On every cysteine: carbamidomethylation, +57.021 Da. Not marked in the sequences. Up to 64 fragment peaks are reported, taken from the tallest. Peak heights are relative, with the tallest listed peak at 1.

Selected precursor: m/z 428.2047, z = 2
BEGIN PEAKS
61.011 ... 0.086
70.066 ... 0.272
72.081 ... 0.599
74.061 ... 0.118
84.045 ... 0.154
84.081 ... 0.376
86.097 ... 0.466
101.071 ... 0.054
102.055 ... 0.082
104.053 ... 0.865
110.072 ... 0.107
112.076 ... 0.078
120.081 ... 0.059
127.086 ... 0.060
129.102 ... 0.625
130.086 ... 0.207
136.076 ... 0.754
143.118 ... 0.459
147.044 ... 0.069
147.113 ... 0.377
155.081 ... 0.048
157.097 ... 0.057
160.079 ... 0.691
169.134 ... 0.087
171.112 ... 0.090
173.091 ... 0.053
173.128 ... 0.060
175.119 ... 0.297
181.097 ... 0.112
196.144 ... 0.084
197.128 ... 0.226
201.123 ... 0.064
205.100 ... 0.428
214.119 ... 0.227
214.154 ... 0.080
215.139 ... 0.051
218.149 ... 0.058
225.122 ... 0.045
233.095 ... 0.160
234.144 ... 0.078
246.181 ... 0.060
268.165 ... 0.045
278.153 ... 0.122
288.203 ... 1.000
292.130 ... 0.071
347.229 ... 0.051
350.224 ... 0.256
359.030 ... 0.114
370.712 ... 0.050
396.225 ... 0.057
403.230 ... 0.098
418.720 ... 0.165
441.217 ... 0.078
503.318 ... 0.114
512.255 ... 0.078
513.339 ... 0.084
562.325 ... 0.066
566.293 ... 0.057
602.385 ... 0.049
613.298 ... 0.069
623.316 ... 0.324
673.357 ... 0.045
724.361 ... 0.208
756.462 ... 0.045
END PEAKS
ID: MTGYDIR (99%)
Molecular formula: C36H58N10O12S | Theoretical neutral mass: 854.3956 Da | Bond coverage: 6 of 6 | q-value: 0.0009
Annotated peaks: 74.061 is imm T; 86.097 is imm L/I; 104.053 is imm M; 136.076 is imm Y; 175.119 is y1; 205.100 is a2; 233.095 is b2; 288.203 is y2; 403.230 is y3; 566.293 is y4; 623.316 is y5; 724.361 is y6

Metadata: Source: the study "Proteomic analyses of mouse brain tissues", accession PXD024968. Source organism: Mus musculus. For digestion, trypsin was used. The fragmentation method was HCD, and the measurements were made on Q Exactive HF.